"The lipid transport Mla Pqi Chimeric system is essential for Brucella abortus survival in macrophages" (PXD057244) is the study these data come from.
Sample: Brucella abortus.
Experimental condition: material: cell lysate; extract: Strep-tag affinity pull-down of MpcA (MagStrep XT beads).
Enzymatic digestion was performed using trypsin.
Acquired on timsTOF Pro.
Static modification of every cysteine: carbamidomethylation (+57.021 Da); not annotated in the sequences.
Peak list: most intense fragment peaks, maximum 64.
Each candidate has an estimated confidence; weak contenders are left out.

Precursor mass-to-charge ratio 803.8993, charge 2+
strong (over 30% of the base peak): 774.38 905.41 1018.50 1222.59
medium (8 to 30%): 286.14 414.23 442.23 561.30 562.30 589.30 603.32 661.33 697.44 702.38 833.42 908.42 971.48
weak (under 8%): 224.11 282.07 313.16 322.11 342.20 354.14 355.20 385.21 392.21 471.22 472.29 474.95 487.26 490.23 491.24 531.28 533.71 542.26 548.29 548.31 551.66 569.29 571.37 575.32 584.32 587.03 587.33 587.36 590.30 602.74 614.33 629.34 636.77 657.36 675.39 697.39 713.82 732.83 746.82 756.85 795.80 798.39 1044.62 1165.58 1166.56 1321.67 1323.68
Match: DAVVGFLMPDQASTR [99%]
Modifications: none; Calculated monoisotopic mass: 1605.7821 Da; Backbone bonds with an ion: 7 of 14; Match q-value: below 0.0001; Taxon: Brucella abortus; Order not shown by the fragments: D1-V3, P9-D10, Q11-R15
Peak annotations: {"b3": 286.14, "b4": 385.21, "a5": 414.23, "b5": 442.23, "a6": 561.30, "y5": 562.30, "b6": 589.30, "y12++": 661.33, "b7": 702.38, "y7": 774.38, "b8": 833.42, "y8": 905.41, "y9": 1018.50, "y10": 1165.58, "y11": 1222.59, "y12": 1321.67}